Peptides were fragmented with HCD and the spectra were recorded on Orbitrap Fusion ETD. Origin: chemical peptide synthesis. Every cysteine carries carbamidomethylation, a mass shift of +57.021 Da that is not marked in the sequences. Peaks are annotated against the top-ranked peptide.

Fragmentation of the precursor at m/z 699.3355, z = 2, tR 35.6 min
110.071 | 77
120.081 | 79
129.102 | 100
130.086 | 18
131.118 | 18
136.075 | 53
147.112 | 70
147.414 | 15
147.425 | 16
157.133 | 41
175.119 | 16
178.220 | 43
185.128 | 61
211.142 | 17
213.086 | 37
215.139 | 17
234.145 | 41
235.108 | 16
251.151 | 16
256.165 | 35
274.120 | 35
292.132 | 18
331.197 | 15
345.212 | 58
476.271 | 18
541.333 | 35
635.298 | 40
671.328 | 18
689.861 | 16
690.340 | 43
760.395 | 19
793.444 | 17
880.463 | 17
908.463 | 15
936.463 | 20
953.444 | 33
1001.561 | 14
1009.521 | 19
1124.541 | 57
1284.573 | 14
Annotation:
y1: 147.112
y2: 234.145
y4: 476.271
y7: 793.444
y8: 880.463
y9: 1009.521
y10: 1124.541
y11: 1284.573
b2: 274.120
y1-H2O: 129.102
y1-NH3: 130.086
internal-SGF: 292.132
F immonium: 120.081
Call: LCDESGFLIESK
Estimated confidence: confident
Other possibilities: none
Modified residues: only the fixed ones
Molecular formula: C60H96N14O22S
Calculated mass: 1396.6544 Da
Error: +1.4 ppm
Matched intensity: 38%
Backbone bonds with an ion: 8 of 11
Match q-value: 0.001
Stretches of unproven order: G6-L8, I9-E10